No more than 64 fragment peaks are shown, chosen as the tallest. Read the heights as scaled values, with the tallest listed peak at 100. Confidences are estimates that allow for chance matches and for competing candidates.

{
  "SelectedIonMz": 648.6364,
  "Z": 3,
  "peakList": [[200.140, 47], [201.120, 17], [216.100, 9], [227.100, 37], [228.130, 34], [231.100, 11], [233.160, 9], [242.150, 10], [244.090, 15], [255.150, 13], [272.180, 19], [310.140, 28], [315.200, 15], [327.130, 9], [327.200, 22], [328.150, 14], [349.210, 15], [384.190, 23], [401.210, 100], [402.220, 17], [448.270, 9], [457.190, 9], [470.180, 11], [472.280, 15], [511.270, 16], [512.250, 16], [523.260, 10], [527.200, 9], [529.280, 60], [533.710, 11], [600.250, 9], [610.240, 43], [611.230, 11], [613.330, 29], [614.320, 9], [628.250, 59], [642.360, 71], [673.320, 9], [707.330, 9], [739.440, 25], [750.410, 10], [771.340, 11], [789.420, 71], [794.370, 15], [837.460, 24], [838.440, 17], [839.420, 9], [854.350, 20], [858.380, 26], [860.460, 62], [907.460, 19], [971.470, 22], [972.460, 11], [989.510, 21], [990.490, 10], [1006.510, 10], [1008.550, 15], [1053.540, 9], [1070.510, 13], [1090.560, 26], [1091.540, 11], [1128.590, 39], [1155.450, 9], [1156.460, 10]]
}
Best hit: GHSGMGTPETEAFLQPER
Estimated probability: 99%
PTMs: none
Formula: C82H126N24O29S
Mass error: +1.6 ppm
Explained intensity: 53%
Bond coverage: 10 of 17
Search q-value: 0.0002
Protein: ATP-binding cassette sub-family C member 6 (Abcc6, O88269)
Position in protein: 274-291
Organism: Rattus norvegicus
Labelled peaks:
227.100	int(PE)
242.150	int(LQ)
310.140	int(TPE-H2O)
328.150	int(TPE)
384.190	y3-NH3
401.210	y3
457.190	int(PETE)
470.180	b5
511.270	y4-H2O
512.250	y4-NH3
527.200	b6
529.280	y4
533.710	b11-H2O^2
610.240	b7-H2O
628.250	b7
642.360	y5
789.420	y6
794.370	y14-H2O^2
854.350	b9
860.460	y7
972.460	y8-NH3
989.510	y8
1090.560	y9

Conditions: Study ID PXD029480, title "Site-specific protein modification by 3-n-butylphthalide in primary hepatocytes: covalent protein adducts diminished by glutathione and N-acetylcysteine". Sample organism: Rattus norvegicus. Enzyme: trypsin. MS/MS acquired on Q Exactive HF-X.